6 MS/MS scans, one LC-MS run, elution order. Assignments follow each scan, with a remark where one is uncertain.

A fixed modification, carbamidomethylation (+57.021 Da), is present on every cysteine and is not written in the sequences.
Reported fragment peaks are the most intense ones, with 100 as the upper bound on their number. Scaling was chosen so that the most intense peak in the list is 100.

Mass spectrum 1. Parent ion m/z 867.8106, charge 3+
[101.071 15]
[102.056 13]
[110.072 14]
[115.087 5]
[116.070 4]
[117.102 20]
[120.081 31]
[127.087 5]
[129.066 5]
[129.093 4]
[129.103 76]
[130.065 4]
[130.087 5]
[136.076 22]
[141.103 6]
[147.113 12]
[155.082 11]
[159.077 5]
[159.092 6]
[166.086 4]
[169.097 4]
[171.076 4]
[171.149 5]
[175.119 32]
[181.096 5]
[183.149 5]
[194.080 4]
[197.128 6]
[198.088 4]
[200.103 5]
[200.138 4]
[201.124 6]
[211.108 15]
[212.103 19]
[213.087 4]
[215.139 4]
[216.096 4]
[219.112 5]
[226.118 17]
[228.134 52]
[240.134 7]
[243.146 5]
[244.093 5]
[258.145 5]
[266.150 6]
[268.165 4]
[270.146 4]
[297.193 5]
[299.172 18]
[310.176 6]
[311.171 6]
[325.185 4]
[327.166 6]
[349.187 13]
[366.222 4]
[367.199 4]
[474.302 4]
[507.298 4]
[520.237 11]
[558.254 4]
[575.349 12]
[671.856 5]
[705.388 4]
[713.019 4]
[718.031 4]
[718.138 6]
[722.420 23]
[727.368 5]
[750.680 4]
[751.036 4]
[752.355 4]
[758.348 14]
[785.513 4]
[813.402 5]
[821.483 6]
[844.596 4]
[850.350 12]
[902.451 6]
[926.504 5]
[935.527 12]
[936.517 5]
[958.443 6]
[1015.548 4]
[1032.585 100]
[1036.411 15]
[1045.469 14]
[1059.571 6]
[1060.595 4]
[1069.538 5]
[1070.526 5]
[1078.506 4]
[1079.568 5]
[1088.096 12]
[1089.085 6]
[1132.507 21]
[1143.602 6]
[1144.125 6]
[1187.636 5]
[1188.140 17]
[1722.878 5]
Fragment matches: 175.119 is y1 +R | 474.302 is y4 +VVT | 575.349 is y5 +T | 722.420 is y6 +F | 821.483 is y7 +V | 935.527 is y8 +N | 1032.585 is y9 +P | 1059.571 is y19++ | 1088.096 is y20++ +G | 1187.636 is y22++ +AQ | 228.134 is b2 +VQ | 299.172 is b3 +A | 1079.568 is b11 | 705.388 is y6-NH3 | 1015.548 is y9-NH3 | 1143.602 is y21-NH3++ | 211.108 is b2-NH3 | 200.138 is a2 | 212.103 is GPG internal | 268.165 is PGL internal | 311.171 is PNV internal | 325.185 is GPGL internal | 101.071 is imm Q | 102.056 is imm E | 120.081 is imm F
First choice: VQAQGPGLKEAFTNKPNVFTVVTR (0.99)
Formula: C117H189N33O34 | Mass error: +1.0 ppm | Cleavages seen: 12 of 23 | Protein match: Filamin-B (FLNB, O75369) | Organism: Homo sapiens

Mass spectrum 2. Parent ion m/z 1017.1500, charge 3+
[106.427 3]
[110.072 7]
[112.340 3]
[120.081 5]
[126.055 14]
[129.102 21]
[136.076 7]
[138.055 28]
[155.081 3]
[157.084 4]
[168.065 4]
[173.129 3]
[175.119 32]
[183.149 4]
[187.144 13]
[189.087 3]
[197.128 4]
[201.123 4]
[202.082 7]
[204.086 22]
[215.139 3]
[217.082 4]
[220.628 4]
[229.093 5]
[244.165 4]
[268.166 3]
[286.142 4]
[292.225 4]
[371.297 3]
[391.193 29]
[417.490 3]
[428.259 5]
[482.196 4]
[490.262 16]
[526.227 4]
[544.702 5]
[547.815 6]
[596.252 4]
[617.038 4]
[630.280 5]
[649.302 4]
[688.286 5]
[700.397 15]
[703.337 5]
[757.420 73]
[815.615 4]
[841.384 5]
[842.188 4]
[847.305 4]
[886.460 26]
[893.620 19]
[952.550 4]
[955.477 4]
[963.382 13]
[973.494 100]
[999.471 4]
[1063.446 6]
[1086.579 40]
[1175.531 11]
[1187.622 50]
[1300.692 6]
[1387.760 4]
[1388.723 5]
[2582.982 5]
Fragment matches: 175.119 is y1 +R | 391.193 is y3 +SE | 490.262 is y4 +V | 700.397 is y6 +PI | 757.420 is y7 +G | 886.460 is y8 +E | 973.494 is y9 +S | 1086.579 is y10 +I | 1187.622 is y11 +T | 1300.692 is y12 +L | 630.280 is b6 | 963.382 is b9 +M[+15.9949]AD | 482.196 is b9++ | 1175.531 is b11 +VL | 955.477 is y9-H2O | 526.227 is b5-NH3 | 155.081 is GP internal | 173.129 is SL-CO internal | 187.144 is LT-CO internal | 189.087 is SE-CO internal | 197.128 is LT-H2O internal | 201.123 is SL internal | 202.082 is NS internal | 215.139 is LT internal | 217.082 is SE internal | 229.093 is GGN internal | 268.166 is GPI internal | 286.142 is ADV internal
First choice: ANDNKSM[+15.9949]ADVLGDGGNSSLTISEGPIVSER (0.90)
Formula: C123H205N37O51S | Mass error: -0.8 ppm | Cleavages seen: 13 of 29 | Protein match: Protein ELYS (AHCTF1, Q8WYP5) | Organism: Homo sapiens

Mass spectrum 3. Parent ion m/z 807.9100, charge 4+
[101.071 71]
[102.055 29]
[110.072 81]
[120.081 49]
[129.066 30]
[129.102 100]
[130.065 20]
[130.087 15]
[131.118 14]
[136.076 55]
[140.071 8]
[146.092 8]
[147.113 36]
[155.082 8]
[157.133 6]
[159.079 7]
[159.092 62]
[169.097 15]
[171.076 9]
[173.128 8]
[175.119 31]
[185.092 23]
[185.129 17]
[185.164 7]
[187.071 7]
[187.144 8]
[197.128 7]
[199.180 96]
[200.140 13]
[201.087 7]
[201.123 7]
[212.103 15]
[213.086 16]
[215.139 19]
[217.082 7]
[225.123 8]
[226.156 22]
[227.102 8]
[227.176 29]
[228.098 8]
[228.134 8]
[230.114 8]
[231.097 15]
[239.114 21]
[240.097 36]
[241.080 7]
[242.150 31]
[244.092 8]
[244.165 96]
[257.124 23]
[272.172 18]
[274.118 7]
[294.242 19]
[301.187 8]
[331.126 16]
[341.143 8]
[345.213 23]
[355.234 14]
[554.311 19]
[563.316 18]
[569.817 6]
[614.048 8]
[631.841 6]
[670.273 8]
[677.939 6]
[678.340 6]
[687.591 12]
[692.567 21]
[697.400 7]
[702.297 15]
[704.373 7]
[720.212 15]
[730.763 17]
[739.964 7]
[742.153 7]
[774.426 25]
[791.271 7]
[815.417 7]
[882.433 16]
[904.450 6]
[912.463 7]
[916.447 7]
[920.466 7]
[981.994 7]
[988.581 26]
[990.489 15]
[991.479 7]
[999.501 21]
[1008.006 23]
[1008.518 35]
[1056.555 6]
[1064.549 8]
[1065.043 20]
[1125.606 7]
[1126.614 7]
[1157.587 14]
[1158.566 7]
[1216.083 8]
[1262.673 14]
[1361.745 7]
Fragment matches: 147.113 is y1 +K | 244.165 is y2 +P | 345.213 is y3 +T | 774.426 is y7 | 988.581 is y9 +TI | 563.316 is y10++ +H | 1262.673 is y11 +H | 631.841 is y11++ | 1361.745 is y12 +V | 1008.006 is y17++ | 1064.549 is y18++ +L | 1157.587 is y19++ +W | 227.176 is b2 +LL | 355.234 is b3 +Q | 129.102 is y1-H2O | 130.087 is y1-NH3 | 226.156 is y2-H2O | 554.311 is y10-H2O++ | 999.501 is y17-NH3++ | 199.180 is a2 | 244.092 is GAD internal | 331.126 is NDT internal | 101.071 is imm Q | 110.072 is imm H | 159.092 is imm W | 1065.043 is y18++ 13C
First choice: LLQQTSGADWLNDTHWVHHTITNLTTPK at M+1 (0.80) / LLQQ[+0.9840]TSGADWLNDTHWVHHTITNLTTPK (0.10)
A deamidated peptide is hard to tell from a heavier isotope of the unmodified one.
Protein match: Histone-lysine N-methyltransferase SETD1A (SETD1A, O15047) | Organism: Homo sapiens

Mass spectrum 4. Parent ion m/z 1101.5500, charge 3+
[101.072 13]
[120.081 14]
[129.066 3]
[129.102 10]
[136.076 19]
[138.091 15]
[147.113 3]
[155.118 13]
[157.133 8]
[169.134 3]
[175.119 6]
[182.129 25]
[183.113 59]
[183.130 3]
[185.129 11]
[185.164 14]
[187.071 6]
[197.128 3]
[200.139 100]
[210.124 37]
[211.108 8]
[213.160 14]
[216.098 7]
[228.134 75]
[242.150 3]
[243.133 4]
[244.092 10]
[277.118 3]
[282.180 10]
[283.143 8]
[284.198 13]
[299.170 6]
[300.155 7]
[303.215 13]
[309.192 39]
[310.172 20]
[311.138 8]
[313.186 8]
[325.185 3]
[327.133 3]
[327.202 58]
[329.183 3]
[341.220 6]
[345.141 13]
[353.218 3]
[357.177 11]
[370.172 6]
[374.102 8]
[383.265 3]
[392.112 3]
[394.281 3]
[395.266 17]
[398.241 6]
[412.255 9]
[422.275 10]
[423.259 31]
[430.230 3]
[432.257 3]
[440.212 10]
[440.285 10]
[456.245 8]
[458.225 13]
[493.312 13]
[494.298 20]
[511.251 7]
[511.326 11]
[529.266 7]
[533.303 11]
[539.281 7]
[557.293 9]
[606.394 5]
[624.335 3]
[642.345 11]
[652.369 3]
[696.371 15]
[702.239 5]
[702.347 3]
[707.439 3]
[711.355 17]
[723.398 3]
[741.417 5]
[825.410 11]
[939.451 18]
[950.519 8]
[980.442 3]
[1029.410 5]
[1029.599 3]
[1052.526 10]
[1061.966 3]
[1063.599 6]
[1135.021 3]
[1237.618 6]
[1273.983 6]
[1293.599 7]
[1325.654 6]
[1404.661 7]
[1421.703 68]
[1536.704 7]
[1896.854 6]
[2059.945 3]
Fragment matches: 147.113 is y1 +K | 303.215 is y2 +R | 432.257 is y3 +E | 533.303 is y4 +T | 696.371 is y5 +Y | 825.410 is y6 +E | 939.451 is y7 +N | 1052.526 is y8 +L | 1237.618 is y10 +GQ | 1421.703 is y12 +PS | 711.355 is y12++ | 980.442 is y16++ | 1061.966 is y17++ +Y | 228.134 is b2 +QV | 327.202 is b3 +V | 440.285 is b4 +I | 511.326 is b5 +A | 129.102 is y1-H2O | 1404.661 is y12-NH3 | 702.347 is y12-H2O++ | 210.124 is b2-H2O | 211.108 is b2-NH3 | 309.192 is b3-H2O | 310.172 is b3-NH3 | 422.275 is b4-H2O | 423.259 is b4-NH3 | 493.312 is b5-H2O | 494.298 is b5-NH3 | 606.394 is b6-H2O | 707.439 is b7-H2O | 950.519 is b10-H2O | 101.072 is a1 | 200.139 is a2 | 157.133 is IA-CO internal | 185.129 is IA internal | 185.164 is VI-CO internal | 187.071 is GE internal | 213.160 is VI internal | 216.098 is TGG internal | 242.150 is QL internal | 243.133 is EL internal | 244.092 is NE internal | 277.118 is FE internal | 283.143 is YF-CO internal | 284.198 is VIA internal | 299.170 is GQL internal | 300.155 is GEL internal | 311.138 is YF internal | 329.183 is LTGG internal | 345.141 is TGGE internal | 357.177 is LNE internal | 370.172 is PSGQ internal | 374.102 is EM[+15.9949]D-H2O internal | 383.265 is VVIA internal | 392.112 is EM[+15.9949]D internal | 120.081 is imm F | 136.076 is imm Y
First choice: QVVIALTGGELVYFEM[+15.9949]DPSGQLNEYTERK (0.99)
Formula: C146H228N36O49S | Mass error: +3.2 ppm | Cleavages seen: 16 of 28 | Protein match: Splicing factor 3B subunit 3 (SF3B3, Q15393) | Organism: Homo sapiens

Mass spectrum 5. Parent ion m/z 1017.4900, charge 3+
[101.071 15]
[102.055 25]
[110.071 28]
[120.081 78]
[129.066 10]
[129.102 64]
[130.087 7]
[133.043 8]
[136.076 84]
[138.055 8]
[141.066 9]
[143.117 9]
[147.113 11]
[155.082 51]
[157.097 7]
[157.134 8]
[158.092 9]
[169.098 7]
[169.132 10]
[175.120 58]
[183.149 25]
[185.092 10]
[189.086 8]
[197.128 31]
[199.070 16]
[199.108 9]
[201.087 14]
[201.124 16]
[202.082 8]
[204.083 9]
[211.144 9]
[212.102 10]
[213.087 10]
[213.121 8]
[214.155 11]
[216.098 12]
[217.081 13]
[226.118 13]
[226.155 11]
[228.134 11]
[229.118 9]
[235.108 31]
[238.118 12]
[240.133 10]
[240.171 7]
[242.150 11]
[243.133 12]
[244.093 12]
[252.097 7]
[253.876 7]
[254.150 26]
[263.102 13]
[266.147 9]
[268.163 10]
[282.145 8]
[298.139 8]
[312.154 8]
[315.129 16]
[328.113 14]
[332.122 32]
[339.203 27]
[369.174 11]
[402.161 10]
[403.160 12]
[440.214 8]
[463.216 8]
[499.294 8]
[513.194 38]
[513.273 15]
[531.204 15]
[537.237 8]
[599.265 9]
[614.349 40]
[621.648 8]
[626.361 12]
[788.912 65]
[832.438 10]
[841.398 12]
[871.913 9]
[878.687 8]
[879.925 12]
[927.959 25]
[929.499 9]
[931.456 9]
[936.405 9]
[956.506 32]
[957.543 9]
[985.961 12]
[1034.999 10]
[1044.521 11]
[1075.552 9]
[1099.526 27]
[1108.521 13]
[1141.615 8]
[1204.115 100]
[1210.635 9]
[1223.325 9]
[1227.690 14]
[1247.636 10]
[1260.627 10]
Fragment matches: 175.120 is y1 +R | 513.273 is y5 | 626.361 is y6 +L | 1227.690 is y11 | 614.349 is y11++ | 788.912 is y14++ +AYD | 927.959 is y16++ +YD | 1034.999 is y18++ +VD | 1204.115 is y21++ +PIQ | 1260.627 is y22++ +L | 217.081 is b2 +ES | 531.204 is b5 +ENA | 158.092 is y1-NH3 | 199.070 is b2-H2O | 328.113 is b3-H2O | 513.194 is b5-H2O | 102.055 is a1 | 189.086 is a2 | 268.163 is LPG internal | 315.129 is ENA internal | 339.203 is PIQ internal | 402.161 is SENA internal | 101.071 is imm Q | 120.081 is imm F | 136.076 is imm Y
First choice: ESENALPIQVDYDAYDAQVFRLPGPSR (0.90)
Formula: C135H204N36O45 | Mass error: -9.8 ppm | Cleavages seen: 10 of 26 | Protein match: GATOR1 complex protein DEPDC5 (DEPDC5, O75140) | Organism: Homo sapiens

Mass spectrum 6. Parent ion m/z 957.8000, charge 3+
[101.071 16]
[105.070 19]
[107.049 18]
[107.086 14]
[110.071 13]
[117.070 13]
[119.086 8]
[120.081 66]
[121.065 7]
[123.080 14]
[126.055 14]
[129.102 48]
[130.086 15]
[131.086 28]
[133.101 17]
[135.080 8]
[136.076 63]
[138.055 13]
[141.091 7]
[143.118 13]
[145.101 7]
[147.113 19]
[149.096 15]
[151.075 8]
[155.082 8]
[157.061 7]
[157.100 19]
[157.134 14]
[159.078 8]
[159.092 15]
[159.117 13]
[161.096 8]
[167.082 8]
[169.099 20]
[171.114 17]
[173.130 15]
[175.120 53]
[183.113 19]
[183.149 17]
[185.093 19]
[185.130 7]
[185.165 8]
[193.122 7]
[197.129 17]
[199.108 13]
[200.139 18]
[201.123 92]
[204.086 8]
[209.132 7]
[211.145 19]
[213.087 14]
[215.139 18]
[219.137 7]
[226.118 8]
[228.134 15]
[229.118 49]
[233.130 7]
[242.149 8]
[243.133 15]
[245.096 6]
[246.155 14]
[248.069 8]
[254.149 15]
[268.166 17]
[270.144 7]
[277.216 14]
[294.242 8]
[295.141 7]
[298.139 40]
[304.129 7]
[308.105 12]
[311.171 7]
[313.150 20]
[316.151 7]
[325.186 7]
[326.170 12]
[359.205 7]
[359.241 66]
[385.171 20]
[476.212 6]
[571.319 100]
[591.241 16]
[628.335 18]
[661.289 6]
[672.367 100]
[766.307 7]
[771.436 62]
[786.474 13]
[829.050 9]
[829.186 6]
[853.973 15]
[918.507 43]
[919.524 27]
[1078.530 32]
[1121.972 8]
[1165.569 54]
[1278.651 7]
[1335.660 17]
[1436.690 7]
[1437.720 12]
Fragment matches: 175.120 is y1 +R | 246.155 is y2 +A | 359.241 is y3 +L | 571.319 is y5 +PD | 672.367 is y6 +T | 771.436 is y7 +V | 918.507 is y8 +F | 1078.530 is y9 +C | 1165.569 is y10 +S | 1278.651 is y11 +L | 1335.660 is y12 +G | 229.118 is b2 +DL | 316.151 is b3 +S | 298.139 is b3-H2O | 385.171 is b4-H2O | 201.123 is a2 | 143.118 is VA-CO internal | 157.134 is AL-CO internal | 159.078 is TG internal | 167.082 is SP-H2O internal | 171.114 is VA internal | 185.093 is SP internal | 185.130 is AL internal | 197.129 is LT-H2O internal | 199.108 is TP internal | 213.087 is PD internal | 215.139 is LT internal | 228.134 is GVA internal | 248.069 is SC internal | 295.141 is PSQ-H2O internal | 308.105 is CF internal | 313.150 is PSQ internal | 326.170 is PDL internal | 476.212 is PSQY internal | 591.241 is PSQYD internal | 101.071 is imm Q | 120.081 is imm F | 136.076 is imm Y
First choice: DLSSPSQYDTGVALTGLSCFVTPDLAR at M+1 (0.90)
Formula: C124H196N32O44S | Cleavages seen: 13 of 26 | Protein match: AP-3 complex subunit delta-1 (AP3D1, O14617) | Organism: Homo sapiens

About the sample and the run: Sample: Homo sapiens. Conditions of this sample: material: peripheral blood mononuclear cells; treatment: untreated control; extract: nuclear proteins; method: Q Exactive LC-MS/MS. The sample was digested using trypsin. Spectra were acquired by HCD fragmentation.